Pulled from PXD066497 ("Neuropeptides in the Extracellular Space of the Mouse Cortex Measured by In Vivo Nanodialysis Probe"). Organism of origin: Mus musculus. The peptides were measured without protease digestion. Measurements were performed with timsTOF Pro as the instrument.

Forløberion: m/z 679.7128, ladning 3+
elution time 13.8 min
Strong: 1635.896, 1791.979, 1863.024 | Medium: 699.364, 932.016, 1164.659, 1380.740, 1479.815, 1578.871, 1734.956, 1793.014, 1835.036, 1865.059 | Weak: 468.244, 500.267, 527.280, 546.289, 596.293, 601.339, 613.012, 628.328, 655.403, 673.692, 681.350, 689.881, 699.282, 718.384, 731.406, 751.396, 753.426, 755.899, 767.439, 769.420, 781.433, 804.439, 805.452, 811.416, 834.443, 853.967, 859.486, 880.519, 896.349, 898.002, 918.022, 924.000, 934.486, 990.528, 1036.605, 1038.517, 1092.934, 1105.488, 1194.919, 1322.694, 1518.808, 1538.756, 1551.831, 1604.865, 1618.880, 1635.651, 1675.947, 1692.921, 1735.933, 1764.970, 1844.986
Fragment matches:
500.267 → b4
628.328 → b5 +Q
699.364 → b6 +A
1038.517 → b9 +PQN
1380.740 → b12 +KIT
1479.815 → b13 +V
1578.871 → b14 +V
1635.896 → b15 +G
1734.956 → b16 +V
1791.979 → b17 +G
1863.024 → b18 +A
932.016 → b18²⁺
681.350 → b6-H2O
731.406 → b13-H2O²⁺
781.433 → b14-NH3²⁺
1618.880 → b15-NH3
1835.036 → a18
Candidate: LKEEQAPQNKITVVGVGAVG
Estimated confidence: very strong, 99%
Elemental formula: C89H153N25O29 | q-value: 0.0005 | From protein: L-lactate dehydrogenase A chain (Ldha, P06151) | Taxon: Mus musculus